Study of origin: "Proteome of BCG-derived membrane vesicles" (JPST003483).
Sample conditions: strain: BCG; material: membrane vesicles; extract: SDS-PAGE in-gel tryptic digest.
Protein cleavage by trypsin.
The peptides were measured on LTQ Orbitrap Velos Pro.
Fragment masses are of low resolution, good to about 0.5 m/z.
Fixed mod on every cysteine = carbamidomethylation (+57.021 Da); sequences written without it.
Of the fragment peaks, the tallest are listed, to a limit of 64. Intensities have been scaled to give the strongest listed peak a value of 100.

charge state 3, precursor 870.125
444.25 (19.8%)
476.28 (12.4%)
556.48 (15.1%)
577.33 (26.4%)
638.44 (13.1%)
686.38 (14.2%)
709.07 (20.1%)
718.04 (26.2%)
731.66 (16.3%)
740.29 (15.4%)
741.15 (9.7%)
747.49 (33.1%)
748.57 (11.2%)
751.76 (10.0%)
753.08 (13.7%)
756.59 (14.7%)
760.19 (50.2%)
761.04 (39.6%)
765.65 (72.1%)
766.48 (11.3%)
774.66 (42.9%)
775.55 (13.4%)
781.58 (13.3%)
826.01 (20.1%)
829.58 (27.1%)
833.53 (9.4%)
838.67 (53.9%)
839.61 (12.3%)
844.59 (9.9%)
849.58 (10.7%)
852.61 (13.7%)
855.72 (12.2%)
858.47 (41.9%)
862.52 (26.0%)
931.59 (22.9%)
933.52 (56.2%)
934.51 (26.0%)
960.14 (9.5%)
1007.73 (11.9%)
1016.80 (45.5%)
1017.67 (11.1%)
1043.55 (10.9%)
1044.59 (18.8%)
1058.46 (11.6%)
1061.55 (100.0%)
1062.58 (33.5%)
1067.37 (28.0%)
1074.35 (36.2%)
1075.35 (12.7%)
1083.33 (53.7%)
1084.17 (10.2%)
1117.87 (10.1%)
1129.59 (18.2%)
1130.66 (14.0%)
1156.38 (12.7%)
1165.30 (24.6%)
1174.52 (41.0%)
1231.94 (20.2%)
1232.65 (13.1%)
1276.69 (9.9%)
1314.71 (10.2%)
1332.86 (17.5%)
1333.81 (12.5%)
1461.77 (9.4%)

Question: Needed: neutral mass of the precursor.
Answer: 2607.353 Da [(m/z − 1.00728) × 3].

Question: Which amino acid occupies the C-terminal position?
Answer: Lysine, i.e. K.

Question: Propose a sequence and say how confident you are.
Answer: DSKLPPQYTVFGTIQADGLTTLDK
Est. probability: 99%

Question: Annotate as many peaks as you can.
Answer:
b4	444.25
y4	476.28
y5	577.33
b6 or y12²⁺	638.44
b13-H2O²⁺	709.07
b13²⁺	718.04
y14²⁺	740.29
y7	747.49
y7 isotope	748.57
b14-H2O²⁺	765.65
b14²⁺	774.66
b15-H2O²⁺	829.58
b15²⁺	838.67
y8	862.52
b17²⁺	931.59
y9	933.52
y9 isotope	934.51
b18²⁺	960.14
b19-H2O²⁺	1007.73
b19²⁺	1016.80
y10-H2O	1043.55
y10-NH3	1044.59
y10	1061.55
y10 isotope	1062.58
b20²⁺	1067.37
y20²⁺	1083.33
b21²⁺	1117.87
b10	1129.59
b10 isotope	1130.66
b22-H2O²⁺	1165.30
y11 or b22²⁺	1174.52
b23²⁺	1231.94
b11	1276.69
y13-H2O	1314.71
y13	1332.86
y13 isotope	1333.81
y14-H2O	1461.77